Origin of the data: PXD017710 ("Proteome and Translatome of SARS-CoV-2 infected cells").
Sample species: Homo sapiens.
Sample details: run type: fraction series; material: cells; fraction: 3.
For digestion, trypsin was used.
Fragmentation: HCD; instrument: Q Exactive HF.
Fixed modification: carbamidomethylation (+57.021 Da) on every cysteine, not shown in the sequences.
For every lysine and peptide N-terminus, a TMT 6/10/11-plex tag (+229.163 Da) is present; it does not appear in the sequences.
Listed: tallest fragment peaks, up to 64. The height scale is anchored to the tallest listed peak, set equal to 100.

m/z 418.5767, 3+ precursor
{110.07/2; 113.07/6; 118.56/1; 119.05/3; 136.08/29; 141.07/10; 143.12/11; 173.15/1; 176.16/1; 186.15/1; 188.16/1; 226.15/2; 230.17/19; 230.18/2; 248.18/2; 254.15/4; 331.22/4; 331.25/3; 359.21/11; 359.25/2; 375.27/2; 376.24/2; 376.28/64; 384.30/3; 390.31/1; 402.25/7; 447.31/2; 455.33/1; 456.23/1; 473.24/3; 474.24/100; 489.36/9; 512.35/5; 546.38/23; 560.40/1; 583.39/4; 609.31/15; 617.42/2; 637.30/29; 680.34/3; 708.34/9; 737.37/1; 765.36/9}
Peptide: EDYAGLK
Confidence: secure, 99%
Modifications: only the fixed ones
Elemental formula: C51[13C]8H94N10[15N]2O17
Monoisotopic mass: 1252.7069 Da
Mass error: +1.1 ppm
Matched intensity: 80%
Backbone bonds with an ion: 6 of 6
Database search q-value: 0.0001
Protein match: Glutathione S-transferase omega-1 (GSTO1, P78417)
Protein positions: 137-143
Organism: Homo sapiens
Precursor neutral mass: 1252.708 Da
Stretches of unproven order: none
Fragment matches:
136.08 → immonium Y
230.17 → intact tag
331.22 → a1
359.21 → b1
359.25 → y1-NH3
376.28 → y1
456.23 → b2-H2O
474.24 → b2
489.36 → y2
546.38 → y3
609.31 → a3
617.42 → y4
637.30 → b3
680.34 → a4
708.34 → b4
737.37 → a5
765.36 → b5